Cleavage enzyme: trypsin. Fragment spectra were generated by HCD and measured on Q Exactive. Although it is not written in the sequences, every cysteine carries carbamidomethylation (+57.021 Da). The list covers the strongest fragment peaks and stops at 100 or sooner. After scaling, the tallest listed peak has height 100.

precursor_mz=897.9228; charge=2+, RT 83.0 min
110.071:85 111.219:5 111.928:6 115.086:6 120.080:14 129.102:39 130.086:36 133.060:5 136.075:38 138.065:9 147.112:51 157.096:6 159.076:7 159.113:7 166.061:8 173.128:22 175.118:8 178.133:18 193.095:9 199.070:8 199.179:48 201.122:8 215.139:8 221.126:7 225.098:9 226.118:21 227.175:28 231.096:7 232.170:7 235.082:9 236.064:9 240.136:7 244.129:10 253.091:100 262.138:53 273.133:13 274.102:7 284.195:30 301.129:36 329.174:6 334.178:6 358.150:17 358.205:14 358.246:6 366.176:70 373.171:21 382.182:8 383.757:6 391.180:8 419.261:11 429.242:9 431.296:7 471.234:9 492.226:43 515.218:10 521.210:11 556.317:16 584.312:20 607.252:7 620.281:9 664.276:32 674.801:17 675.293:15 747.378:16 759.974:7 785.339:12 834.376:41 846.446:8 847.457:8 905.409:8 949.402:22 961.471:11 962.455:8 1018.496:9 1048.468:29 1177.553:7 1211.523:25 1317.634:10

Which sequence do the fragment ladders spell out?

The precursor has m/z 897.9228 and charge 2+, which gives a neutral mass of 1793.831 Da.

The y series is read from the C-terminus and starts from water plus a proton (19.018):
y1 147.112: +128.094 = K
y2 262.138: +115.026 = D
y3 391.180: +129.042 = E
y4 492.226: +101.046 = T
y5 607.252: +115.026 = D
y6 664.276: +57.024 = G
y8 834.376: +170.100 = a mass that would fit A + V, or G + L/I
y9 949.402: +115.026 = D
y10 1048.468: +99.066 = V
y11 1211.523: +163.055 = Y
Between the last y ion and the whole peptide (MH+): 583.32 = a gap, not read here

Starting from a proton (1.007), the b series reads from the N-terminus:
b2 227.175: +226.168 = a gap consistent with L/I + L/I
b3 284.195: +57.020 = G
b5 584.312: +300.117 = a mass that would fit H + Y, or N + W
b6 747.378: +163.066 = Y
b7 846.446: +99.068 = V
b8 961.471: +115.025 = D
b9 1018.496: +57.025 = G

From b 1018.496, y 664.276 and the neutral mass: 113.07 = L/I

From these steps alone: {226.168}G{300.117}YVDGLGDTEDK. Mass does not tell L from I, so L stands for either.

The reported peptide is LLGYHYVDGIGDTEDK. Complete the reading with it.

- LL: calculated 226.168, observed 226.168
- YH: calculated 300.122, observed 300.117
Its calculated mass is 1793.847 Da, and the precursor gives 1793.831.

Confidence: firm, 99%
Peak annotations: 110.071 is imm(H) | 129.102 is y1-18 | 130.086 is y1-17 | 136.075 is imm(Y) | 147.112 is y1 | 199.179 is a2 | 227.175 is b2 | 231.096 is int. TE | 244.129 is y2-18 | 262.138 is y2 | 273.133 is int. YH-28 | 274.102 is int. GDT | 284.195 is b3 | 301.129 is int. YH | 358.150 is int. GYH | 373.171 is y3-18 | 391.180 is y3 | 429.242 is b4-18 | 471.234 is int. LGYH | 492.226 is y4 | 515.218 is int. HYVD | 521.210 is int. GYHY | 556.317 is a5 | 584.312 is b5 | 607.252 is y5 | 664.276 is y6 | 674.801 is y12^2 | 747.378 is b6 | 834.376 is y8 | 846.446 is b7 | 949.402 is y9 | 961.471 is b8 | 1018.496 is b9 | 1048.468 is y10 | 1211.523 is y11